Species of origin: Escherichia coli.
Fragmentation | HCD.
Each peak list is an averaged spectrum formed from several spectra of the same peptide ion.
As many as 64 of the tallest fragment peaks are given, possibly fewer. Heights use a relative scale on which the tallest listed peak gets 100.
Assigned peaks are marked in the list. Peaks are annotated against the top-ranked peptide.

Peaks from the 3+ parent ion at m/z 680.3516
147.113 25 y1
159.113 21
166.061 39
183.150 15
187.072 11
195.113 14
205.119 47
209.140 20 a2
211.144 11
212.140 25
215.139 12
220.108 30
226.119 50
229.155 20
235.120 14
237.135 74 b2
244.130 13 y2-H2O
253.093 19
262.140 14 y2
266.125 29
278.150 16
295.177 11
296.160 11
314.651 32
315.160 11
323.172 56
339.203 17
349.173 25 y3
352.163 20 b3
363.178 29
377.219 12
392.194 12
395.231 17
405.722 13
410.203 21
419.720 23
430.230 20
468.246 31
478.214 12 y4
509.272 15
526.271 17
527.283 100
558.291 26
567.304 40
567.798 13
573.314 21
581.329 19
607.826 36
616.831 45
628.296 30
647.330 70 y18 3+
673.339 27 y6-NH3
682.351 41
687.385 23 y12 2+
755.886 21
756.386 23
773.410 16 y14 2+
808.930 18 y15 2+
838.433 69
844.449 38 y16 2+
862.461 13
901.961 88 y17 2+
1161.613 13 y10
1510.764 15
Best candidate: VHDAAGDIVSLRDVIESDK [99%]
Modifications: none
Formula: C86H143N25O32
Theoretical neutral mass: 2038.0331 Da
Explained intensity: 29%
Backbone bonds with an ion: 11 of 18